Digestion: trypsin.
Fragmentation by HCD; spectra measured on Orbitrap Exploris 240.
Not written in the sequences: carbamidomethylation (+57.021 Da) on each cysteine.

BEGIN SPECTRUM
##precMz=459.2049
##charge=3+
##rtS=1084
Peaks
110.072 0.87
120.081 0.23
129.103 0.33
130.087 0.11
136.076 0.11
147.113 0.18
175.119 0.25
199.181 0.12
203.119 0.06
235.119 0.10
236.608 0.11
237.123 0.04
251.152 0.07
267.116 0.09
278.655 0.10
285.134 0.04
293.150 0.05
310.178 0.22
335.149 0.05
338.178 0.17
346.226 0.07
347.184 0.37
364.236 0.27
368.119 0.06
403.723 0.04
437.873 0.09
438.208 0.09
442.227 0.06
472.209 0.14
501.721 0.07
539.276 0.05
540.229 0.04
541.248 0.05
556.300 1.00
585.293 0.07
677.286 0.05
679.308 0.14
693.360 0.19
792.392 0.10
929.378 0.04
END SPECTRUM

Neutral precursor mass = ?
1374.593 Da, i.e. (m/z − 1.00728) × 3.

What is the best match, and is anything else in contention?
M(ox)FFEKHDDYK
Est. probability: 99%
Could also be: none

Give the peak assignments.
  110.07 H immonium
  129.10 y1-H2O
  120.08 F immonium
  310.18 y2
  147.11 y1
  130.09 y1-NH3
  136.08 Y immonium
  267.12 a2
  438.21 precursor-CH4SO^3+ isotope
  437.87 precursor-CH4SO^3+
  368.12 int HDD
  541.25 y8^2+
  293.15 y2-NH3
  677.29 y5
  540.23 y4

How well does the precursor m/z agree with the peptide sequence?
m/z calculated: 459.2044. Resulting error: +1.0 ppm.

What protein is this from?
Ferredoxin--NADP reductase, leaf isozyme 2, chloroplastic (LFNR2, Q8W493), residues 239 to 248; number of other genes with the same peptide: 2.